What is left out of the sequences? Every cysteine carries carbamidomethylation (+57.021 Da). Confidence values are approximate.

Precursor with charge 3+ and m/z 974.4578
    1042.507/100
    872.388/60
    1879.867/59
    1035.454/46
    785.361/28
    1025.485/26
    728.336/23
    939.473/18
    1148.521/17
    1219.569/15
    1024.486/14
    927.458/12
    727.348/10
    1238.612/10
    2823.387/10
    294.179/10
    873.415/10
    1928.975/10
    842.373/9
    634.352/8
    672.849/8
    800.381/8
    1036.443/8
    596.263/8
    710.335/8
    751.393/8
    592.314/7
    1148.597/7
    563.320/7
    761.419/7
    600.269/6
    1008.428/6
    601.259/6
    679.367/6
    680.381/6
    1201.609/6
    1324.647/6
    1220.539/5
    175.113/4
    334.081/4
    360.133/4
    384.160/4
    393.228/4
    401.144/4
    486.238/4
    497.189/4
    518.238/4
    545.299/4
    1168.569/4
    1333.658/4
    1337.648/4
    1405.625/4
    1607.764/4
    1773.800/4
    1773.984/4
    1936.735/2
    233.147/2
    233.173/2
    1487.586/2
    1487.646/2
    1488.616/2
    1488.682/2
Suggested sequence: IEPSSNVDSLPVS[Phospho]PSLALYSGGDYFAR - probable or IEPSSNVDSLPVSPS[Phospho]LALYSGGDYFAR - unlikely
PTMs: phosphorylation on S13
Molecular formula: C127H194N31O46P
Theoretical neutral mass: 2920.3532 Da
Error: -0.6 ppm
Cleavages seen: 14 of 26
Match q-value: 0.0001
Precursor neutral mass: 2920.352 Da
Fragment ions (first sequence): b10 1042.507 | y8 872.388 | y17 1879.867 | y9 1035.454 | y7 785.361 | b10-NH3 1025.485 | y6 728.336 | y10 1148.521 | y11 1219.569 | b10-H2O 1024.486 | b7 727.348 | b12 1238.612 | b8 842.373 | y9 13C 1036.443 | y13 2+ 710.335 | internal PSSNVD 600.269 | y11-H2O 1201.609 | y1 175.113 | y3 393.228 | y9 2+ 518.238 | b13 1405.625 | b17 1773.800

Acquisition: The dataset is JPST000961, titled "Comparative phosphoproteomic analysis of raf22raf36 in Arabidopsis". Sample origin: Arabidopsis thaliana. The peptides come from proteins digested with trypsin. Measurements were performed with TripleTOF 5600 as the instrument.